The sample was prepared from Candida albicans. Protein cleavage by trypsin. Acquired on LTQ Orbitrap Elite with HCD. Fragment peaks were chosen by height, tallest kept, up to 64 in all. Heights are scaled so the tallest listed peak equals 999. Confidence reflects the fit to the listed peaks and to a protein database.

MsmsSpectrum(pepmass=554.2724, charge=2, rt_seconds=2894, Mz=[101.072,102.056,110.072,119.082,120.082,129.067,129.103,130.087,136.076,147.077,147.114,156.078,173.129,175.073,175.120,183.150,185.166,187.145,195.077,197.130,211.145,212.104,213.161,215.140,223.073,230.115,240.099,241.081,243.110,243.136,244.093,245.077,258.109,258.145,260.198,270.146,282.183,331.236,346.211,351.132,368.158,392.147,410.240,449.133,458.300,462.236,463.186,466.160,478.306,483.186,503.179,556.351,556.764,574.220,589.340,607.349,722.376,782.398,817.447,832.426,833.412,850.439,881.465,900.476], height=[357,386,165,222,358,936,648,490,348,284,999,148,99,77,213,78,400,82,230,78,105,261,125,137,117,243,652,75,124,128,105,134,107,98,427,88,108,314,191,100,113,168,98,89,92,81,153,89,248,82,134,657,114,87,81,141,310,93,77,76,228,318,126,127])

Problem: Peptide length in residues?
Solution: Number of residues: 9.

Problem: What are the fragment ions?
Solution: y1 at 147.114; y2 at 260.198; y3 at 331.236; y4 at 478.306; y5 at 607.349; y6 at 722.376; y7 at 850.439; b2 at 258.109; y1-H2O at 129.103; y1-NH3 at 130.087; y5-H2O at 589.340; y7-H2O at 832.426; y7-NH3 at 833.412; b2-H2O at 240.099; b2-NH3 at 241.081; b3-H2O at 368.158; b4-H2O at 483.186; a1 at 102.056; a2 at 230.115; internal QD at 244.093; internal DE at 245.077; internal DEF at 392.147; internal DEFA at 463.186; Imm-Q at 101.072; Imm-F at 120.082

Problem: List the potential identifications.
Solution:
* EQQDEFAIK [high, 99%]